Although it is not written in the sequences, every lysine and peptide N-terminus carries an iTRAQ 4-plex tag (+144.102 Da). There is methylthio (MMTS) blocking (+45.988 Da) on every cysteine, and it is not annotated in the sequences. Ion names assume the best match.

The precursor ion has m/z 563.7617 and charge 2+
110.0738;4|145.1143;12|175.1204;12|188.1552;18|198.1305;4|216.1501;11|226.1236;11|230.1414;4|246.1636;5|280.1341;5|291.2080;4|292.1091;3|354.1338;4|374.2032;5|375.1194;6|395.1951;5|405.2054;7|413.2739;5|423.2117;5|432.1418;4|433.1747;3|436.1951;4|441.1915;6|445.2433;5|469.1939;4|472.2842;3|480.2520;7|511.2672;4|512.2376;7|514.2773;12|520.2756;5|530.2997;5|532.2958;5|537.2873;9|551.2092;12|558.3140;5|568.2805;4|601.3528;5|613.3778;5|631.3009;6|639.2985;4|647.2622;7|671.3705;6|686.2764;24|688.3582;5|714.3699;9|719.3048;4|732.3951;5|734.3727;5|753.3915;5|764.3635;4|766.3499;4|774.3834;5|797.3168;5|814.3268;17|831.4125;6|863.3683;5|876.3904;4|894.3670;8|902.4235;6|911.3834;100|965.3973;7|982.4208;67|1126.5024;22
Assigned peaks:
  175.1204 y1+
  188.1552 a1+
  216.1501 b1+
  375.1194 internal PQC
  480.2520 y4+
  537.2873 y5+
  686.2764 y6+
  797.3168 y7-NH3+
  814.3268 y7+
  863.3683 b7-H2O+
  894.3670 y8-NH3+
  911.3834 y8+
Peptide matches:
* APQCGFSAR | 0.99
Formula: C44[13C]3H75N14[15N]O13S2
Theoretical neutral mass: 1125.5181 Da
Precursor mass error: -8.2 ppm
Matched intensity: 38%
Stretches of unproven order: F6-A8

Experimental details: The sample under study is from Acidithiobacillus ferrooxidans ATCC 53993. Sample conditions: strain: ATCC 53993; material: cells; itraq mix: control (114), adapted to 100 mM CdSO4 (115), 60 min shock in 75 mM CdSO4 (116). Digestion enzyme: trypsin. MS instrument: TripleTOF 5600.